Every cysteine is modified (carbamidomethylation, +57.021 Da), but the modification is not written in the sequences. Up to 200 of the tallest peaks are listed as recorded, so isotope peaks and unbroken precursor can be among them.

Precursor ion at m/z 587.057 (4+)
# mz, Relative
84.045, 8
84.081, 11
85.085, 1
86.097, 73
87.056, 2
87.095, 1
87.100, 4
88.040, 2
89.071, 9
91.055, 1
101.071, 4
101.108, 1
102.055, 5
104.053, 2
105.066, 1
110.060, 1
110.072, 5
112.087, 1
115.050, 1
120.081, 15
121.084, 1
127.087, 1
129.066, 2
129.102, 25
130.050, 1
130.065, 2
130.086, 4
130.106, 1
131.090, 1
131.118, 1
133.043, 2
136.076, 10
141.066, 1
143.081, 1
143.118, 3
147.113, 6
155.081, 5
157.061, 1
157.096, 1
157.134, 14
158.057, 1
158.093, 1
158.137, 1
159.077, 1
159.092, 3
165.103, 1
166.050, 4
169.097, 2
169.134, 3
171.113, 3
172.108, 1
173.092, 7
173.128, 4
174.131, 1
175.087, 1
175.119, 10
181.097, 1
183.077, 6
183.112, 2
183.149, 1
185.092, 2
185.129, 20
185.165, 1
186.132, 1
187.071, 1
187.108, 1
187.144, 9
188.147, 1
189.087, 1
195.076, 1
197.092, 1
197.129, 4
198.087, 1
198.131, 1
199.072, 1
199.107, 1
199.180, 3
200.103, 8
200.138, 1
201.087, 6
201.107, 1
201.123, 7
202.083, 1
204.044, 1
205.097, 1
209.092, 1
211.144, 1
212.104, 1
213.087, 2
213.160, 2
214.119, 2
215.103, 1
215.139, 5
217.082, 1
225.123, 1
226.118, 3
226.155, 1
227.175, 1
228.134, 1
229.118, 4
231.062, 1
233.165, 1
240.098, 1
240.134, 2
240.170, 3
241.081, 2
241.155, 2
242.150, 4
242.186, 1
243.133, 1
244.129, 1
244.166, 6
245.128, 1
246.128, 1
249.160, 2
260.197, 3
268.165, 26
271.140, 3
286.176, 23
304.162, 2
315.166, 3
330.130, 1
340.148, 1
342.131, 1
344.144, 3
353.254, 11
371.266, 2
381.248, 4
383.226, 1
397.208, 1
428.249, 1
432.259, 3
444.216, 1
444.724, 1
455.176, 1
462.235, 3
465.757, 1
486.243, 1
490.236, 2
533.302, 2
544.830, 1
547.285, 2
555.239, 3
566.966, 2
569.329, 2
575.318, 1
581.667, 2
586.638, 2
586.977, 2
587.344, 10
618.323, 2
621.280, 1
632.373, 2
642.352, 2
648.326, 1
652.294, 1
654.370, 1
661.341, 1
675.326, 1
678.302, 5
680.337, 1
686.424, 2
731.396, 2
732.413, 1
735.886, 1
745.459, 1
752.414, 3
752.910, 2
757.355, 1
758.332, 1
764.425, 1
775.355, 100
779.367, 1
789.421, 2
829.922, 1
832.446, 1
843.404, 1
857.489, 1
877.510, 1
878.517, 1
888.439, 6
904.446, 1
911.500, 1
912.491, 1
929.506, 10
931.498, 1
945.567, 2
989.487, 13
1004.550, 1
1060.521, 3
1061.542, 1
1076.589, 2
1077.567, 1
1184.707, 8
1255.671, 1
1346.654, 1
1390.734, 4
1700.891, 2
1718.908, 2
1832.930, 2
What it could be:
  AQAELDDVIGEKFPTLADREK: 0.99
Matched intensity: 38% | Backbone bonds with an ion: 12 of 20 | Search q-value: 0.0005 | Source protein: Steroid 21-hydroxylase (NEMVEDRAFT_v1g164939, A7S0I4) | Protein positions: 302-322 | Organism: Nematostella vectensis
Fragment matches: imm. L/I 86.097, internal TLA-H2O 268.165, y1-H2O 129.102, internal TLA 286.176, imm. F 120.081, imm. K-NH3 84.081, y8 929.506, b2 200.103, imm. E-H2O 84.045, y1 147.113, b2-NH3 183.077, imm. E 102.055, y12 1390.734, imm. L/I iso1 87.100, y1-NH3 130.086, imm. Q 101.071, y3 432.259, y13²⁺ 752.414, internal GEKF 462.235, internal LDD 344.144, b3 271.140, internal GEK 315.166, y16 1832.930, y5 618.323, y4 547.285, imm. D 88.040, y6 731.396, y15-NH3 1700.891, y13²⁺ iso1 752.910, internal DDV 330.130, y7 832.446, internal IGEK 428.249, imm. F iso1 121.084, y8-H2O 911.500, imm. R-NH3 112.087, y1-NH3 iso1 131.090, b2 iso1 201.107, a2 172.108, imm. K 101.108, y8-NH3 912.491, imm. K-NH3 iso1 85.085, internal PTLA 383.226

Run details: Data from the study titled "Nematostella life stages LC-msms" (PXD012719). The sample was prepared from Nematostella vectensis. The protease here was trypsin. The mass spectrometer used for acquisition was Q Exactive. These are deconvoluted peaks, so an ion of higher charge, the precursor included, can appear at its 1+ m/z.